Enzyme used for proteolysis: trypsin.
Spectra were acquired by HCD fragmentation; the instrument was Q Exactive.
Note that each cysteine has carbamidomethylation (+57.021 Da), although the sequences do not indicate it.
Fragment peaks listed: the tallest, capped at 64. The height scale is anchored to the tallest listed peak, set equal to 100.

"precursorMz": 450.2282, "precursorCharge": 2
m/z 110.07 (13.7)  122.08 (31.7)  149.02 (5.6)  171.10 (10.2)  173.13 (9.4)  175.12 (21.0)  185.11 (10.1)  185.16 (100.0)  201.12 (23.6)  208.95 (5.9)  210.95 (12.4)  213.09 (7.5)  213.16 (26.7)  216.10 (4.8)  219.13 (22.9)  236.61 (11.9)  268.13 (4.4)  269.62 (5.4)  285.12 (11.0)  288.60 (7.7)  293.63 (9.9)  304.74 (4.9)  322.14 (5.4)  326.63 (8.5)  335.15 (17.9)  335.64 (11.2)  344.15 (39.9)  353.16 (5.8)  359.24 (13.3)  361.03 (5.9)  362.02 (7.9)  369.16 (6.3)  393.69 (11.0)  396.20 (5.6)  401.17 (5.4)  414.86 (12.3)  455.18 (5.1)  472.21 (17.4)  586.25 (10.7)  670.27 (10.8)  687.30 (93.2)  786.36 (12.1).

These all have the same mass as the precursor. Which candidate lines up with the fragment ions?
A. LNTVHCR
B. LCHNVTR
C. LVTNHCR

(C)
Ion types: b and y; matched: 5 for A, 3 for B and 10 for C.

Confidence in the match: firm
Annotated peaks: 110.07 = H immonium; 173.13 = internal VT-CO; 175.12 = y1; 185.16 = a2; 201.12 = internal VT; 213.16 = b2; 216.10 = internal TN; 285.12 = y4-NH3++; 293.63 = y4++; 335.15 = y2; 335.64 = y5-NH3++; 344.15 = y5++; 353.16 = internal TNH; 393.69 = y6++; 455.18 = y3-NH3; 472.21 = y3; 586.25 = y4; 670.27 = y5-NH3; 687.30 = y5; 786.36 = y6